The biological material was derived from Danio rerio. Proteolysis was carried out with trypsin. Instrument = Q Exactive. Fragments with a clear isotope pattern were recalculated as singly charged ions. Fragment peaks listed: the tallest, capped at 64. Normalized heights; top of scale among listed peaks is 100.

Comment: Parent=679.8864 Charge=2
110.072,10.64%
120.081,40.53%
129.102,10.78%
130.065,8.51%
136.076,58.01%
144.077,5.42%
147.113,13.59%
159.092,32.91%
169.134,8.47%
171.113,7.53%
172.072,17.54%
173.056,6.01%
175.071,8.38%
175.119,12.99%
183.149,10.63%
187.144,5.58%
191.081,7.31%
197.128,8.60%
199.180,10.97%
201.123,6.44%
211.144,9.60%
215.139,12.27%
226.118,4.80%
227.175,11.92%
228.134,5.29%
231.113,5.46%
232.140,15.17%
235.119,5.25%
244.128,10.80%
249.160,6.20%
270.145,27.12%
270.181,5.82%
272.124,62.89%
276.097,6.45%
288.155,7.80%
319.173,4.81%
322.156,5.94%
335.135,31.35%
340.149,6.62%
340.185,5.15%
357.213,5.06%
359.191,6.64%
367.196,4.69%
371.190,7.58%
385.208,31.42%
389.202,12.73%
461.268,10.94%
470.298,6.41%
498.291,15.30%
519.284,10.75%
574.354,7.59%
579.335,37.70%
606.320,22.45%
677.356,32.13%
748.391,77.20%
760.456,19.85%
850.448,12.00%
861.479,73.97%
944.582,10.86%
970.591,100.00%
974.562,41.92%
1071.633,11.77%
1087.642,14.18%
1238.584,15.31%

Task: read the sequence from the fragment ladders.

The precursor sits at m/z 679.8864 with charge 2+, so the neutral mass is 1357.758 Da.

y ions: C-terminus first, starting mass water plus a proton (19.018):
y1 175.119: +156.101 = R
y2 232.140: +57.021 = G
y3 319.173: +87.033 = S
y5 519.284: +200.111 = a mass that would fit L/I + S, or T + V
y6 606.320: +87.036 = S
y7 677.356: +71.036 = A
y8 748.391: +71.035 = A
y9 861.479: +113.088 = L/I
y10 974.562: +113.083 = L/I
y11 1087.642: +113.080 = L/I
MH+ exceeds the last y ion by 271.12, corresponding to a mass that would fit D + R

Beginning at a proton (1.007), read the b ions from the N-terminus:
b2 173.056: +172.049 = a mass that would fit D + G
b3 272.124: +99.068 = V
b4 385.208: +113.084 = L/I
b5 498.291: +113.083 = L/I

Putting the steps together: [172.049]VLLLAAS[200.111]SGR. This is not a full sequence. Any L could be I.

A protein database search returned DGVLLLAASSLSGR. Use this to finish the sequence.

172.049 Da is DG, whose residues add up to 172.048.
200.111 Da is SL, whose residues add up to 200.116.
Total: 1357.757 Da calculated, 1357.758 Da from the precursor.

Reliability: confident
Assigned peaks:
748.391,y8
861.479,y9
272.124,b3
974.562,y10
677.356,y7
385.208,b4
270.145,internal SSL-H2O
606.320,y6
498.291,b5
232.140,y2
1087.642,y11
175.119,y1
244.128,a3
519.284,y5
288.155,internal SSL
359.191,internal ASSL
470.298,a5
173.056,b2
270.181,internal GVL
357.213,a4
319.173,y3
367.196,b4-H2O